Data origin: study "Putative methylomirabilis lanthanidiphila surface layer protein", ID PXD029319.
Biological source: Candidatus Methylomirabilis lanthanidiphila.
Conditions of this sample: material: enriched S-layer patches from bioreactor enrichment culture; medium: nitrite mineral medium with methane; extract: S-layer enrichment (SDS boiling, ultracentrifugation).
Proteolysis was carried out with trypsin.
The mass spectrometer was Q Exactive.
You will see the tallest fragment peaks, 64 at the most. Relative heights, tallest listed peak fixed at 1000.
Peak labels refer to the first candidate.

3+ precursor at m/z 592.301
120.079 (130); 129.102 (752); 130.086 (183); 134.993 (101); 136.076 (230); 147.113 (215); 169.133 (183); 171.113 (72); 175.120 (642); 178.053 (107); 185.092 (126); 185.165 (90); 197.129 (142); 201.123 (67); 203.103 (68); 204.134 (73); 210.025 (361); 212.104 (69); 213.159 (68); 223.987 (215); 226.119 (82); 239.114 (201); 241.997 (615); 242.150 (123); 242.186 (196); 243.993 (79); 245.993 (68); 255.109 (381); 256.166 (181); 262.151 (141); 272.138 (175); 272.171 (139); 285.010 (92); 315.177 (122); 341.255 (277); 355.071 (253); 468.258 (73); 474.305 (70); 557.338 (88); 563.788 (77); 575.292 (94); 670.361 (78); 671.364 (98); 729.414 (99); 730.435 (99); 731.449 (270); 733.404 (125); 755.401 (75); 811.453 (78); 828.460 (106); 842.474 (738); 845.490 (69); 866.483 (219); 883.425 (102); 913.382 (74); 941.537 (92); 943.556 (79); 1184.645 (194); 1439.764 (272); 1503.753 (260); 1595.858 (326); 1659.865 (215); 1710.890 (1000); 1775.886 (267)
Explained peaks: 175.120 y1, 474.305 y4, 1503.753 y13, 1659.865 y14, 272.138 b2, 468.258 b4, 883.425 b8, 557.338 y5-CH4SO, 1439.764 y13-CH4SO, 1595.858 y14-CH4SO, 255.109 b2-NH3, 226.119 b4-NH3 2+
Leading candidate: DRPVTQADRDM(ox)ISVR
ID confidence: fairly confident, 90%
Modifications: oxidation on M11
Theoretical neutral mass: 1773.8792 Da
Backbone bonds with an ion: 6 of 14
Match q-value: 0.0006
Source protein: Nitric-oxide reductase (MELA_02433, A0A564ZL32)
Residues the ladder does not order: P3-V4, T5-D8, R9-M11, I12-V14